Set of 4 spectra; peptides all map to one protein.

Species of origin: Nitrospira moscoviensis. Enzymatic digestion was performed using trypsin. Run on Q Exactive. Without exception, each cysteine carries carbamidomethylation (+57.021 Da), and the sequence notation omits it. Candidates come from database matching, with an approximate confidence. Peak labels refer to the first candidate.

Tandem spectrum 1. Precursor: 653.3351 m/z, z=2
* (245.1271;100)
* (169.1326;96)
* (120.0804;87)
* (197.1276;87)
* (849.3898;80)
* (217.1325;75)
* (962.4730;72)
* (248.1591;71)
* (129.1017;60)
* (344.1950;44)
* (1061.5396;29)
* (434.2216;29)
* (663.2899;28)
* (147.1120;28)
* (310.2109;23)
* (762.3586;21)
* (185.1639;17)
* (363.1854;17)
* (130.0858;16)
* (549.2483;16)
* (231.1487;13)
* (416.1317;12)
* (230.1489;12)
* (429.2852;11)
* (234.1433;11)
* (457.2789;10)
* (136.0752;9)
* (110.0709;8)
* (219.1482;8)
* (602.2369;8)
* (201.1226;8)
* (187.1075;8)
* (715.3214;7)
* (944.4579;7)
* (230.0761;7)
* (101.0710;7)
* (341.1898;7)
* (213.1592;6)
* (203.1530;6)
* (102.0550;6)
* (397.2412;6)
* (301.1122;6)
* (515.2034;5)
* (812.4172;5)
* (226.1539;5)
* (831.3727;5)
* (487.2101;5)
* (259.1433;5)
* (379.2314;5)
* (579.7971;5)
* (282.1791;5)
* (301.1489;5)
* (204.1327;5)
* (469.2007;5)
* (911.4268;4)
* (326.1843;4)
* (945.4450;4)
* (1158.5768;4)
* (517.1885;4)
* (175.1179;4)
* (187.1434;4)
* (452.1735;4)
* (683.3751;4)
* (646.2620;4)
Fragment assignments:
147.11  y1 +K
248.16  y2 +T
363.19  y3 +D
434.22  y4 +A
549.25  y5 +D
663.29  y6 +N
762.36  y7 +V
849.39  y8 +S
962.47  y9 +I
1061.54  y10 +V
579.80  y11^2+ +P
245.13  b2 +FP
344.20  b3 +V
457.28  b4 +I
129.10  y1-H2O
130.09  y1-NH3
230.15  y2-H2O
646.26  y6-NH3
831.37  y8-H2O
944.46  y9-H2O
945.45  y9-NH3
326.18  b3-H2O
217.13  a2
429.29  a4
169.13  internal PV-CO
185.16  internal VI-CO
187.11  internal SV
197.13  internal PV
201.12  internal IS
213.16  internal VI
230.08  internal ND
301.11  internal NDA
301.15  internal SVN
310.21  internal PVI
397.24  internal PVIS
120.08  Imm-F
Suggested sequence: FPVISVNDADTK 0.99

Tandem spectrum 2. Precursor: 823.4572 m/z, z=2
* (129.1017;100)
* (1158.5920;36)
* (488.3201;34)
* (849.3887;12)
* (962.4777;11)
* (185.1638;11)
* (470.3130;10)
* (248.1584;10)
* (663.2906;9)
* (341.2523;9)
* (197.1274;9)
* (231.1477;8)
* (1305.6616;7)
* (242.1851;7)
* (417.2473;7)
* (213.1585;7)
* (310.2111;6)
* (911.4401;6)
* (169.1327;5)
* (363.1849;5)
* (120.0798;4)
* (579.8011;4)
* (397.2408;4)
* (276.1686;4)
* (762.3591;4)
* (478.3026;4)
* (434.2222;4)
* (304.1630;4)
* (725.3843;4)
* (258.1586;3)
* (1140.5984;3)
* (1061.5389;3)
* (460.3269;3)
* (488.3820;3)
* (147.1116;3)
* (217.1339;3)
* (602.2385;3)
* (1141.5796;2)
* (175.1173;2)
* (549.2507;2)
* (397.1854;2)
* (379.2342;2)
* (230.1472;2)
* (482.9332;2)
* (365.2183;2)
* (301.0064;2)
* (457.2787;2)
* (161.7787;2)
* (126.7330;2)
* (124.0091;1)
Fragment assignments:
147.11  y1 +K
248.16  y2 +T
363.18  y3 +D
434.22  y4 +A
549.25  y5 +D
663.29  y6 +N
762.36  y7 +V
849.39  y8 +S
962.48  y9 +I
1061.54  y10 +V
1158.59  y11 +P
579.80  y11^2+
1305.66  y12 +F
213.16  b2 +VL
341.25  b3 +K
488.32  b4 +F
129.10  y1-H2O
230.15  y2-H2O
470.31  b4-H2O
185.16  a2
460.33  a4
169.13  internal PV-CO
197.13  internal PV
242.19  internal LK
276.17  internal KF
310.21  internal PVI
397.24  internal PVIS
457.28  internal FPVI
120.08  Imm-F
Suggested sequence: VLKFPVISVNDADTK 0.99

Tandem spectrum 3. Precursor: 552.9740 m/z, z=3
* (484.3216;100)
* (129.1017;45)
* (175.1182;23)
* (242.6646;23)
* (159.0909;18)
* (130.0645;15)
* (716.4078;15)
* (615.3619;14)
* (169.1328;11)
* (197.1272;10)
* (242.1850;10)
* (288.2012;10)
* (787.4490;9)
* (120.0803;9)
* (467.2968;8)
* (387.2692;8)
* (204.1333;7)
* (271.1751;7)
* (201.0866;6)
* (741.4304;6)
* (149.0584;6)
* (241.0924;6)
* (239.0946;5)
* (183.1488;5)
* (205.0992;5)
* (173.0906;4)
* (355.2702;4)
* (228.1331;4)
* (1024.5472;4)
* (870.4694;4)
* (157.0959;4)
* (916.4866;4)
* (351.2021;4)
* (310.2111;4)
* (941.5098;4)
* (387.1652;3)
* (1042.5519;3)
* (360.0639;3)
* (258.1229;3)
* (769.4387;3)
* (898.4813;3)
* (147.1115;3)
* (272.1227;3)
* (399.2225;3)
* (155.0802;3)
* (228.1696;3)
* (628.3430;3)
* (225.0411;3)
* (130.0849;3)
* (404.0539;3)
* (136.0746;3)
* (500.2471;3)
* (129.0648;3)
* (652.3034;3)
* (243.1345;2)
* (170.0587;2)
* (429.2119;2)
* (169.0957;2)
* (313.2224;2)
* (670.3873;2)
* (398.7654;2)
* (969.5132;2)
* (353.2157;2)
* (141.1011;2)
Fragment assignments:
175.12  y1 +R
288.20  y2 +L
387.27  y3 +V
615.36  y5 +MP
716.41  y6 +T
787.45  y7 +A
916.49  y8 +E
242.19  b2 +LK
355.27  b3 +I
670.39  b5 +EW
741.43  b6 +A
870.47  b7 +E
941.51  b8 +A
1042.55  b9 +T
271.18  y2-NH3
467.30  y4-NH3
769.44  y7-H2O
898.48  y8-H2O
969.51  y9-H2O
169.13  b3-H2O^2+
1024.55  b9-H2O
155.08  internal AT-H2O
173.09  internal AT
197.13  internal PV
201.09  internal AE
243.13  internal IE
258.12  internal WA
272.12  internal AEA
310.21  internal PVL
387.17  internal EWA
429.21  internal IEW
500.25  internal IEWA
159.09  Imm-W
Suggested sequence: LKIEWAEATMPVLR 0.98

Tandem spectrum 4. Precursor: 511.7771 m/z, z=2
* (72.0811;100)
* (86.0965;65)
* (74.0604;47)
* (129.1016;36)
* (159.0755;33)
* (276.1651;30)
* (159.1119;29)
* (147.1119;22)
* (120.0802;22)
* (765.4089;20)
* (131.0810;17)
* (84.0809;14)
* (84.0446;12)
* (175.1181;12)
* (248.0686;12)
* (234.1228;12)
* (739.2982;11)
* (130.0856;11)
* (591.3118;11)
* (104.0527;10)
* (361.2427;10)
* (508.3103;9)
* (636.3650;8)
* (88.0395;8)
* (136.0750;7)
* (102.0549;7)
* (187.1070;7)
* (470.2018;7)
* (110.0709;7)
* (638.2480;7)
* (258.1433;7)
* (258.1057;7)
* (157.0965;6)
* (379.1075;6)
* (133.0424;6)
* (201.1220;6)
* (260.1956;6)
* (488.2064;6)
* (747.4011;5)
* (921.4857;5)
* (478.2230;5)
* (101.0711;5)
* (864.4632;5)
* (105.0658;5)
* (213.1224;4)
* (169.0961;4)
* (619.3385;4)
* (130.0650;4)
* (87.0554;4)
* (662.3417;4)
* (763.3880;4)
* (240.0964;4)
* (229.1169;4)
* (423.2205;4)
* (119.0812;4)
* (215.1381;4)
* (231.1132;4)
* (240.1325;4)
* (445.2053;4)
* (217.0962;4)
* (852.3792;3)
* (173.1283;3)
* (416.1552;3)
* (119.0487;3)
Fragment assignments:
147.11  y1 +K
260.20  y2 +L
361.24  y3 +T
508.31  y4 +F
636.37  y5 +Q
765.41  y6 +E
159.08  b2 +TG
258.14  b3 +V
129.10  y1-H2O
130.09  y1-NH3
619.34  y5-NH3
747.40  y6-H2O
240.13  b3-H2O
74.06  a1
131.08  a2
157.10  internal GV
201.12  internal VE-CO
215.14  internal TL
229.12  internal VE
240.10  internal EQ-H2O
258.11  internal EQ
72.08  Imm-V
84.04  Imm-E-H2O
84.08  Imm-K-NH3
86.10  Imm-L/I
101.07  Imm-Q
102.05  Imm-E
120.08  Imm-F
Suggested sequence: TGVEQFTLK 0.99

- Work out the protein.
  Adenosylhomocysteinase (ahcY, A0A0K2G8F8).

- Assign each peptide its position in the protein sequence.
  LKIEWAEATMPVLR (16-29), VLKFPVISVNDADTK (166-180), FPVISVNDADTK (169-180), TGVEQFTLK (317-325).

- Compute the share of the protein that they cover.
  38 of 418 residues (9%).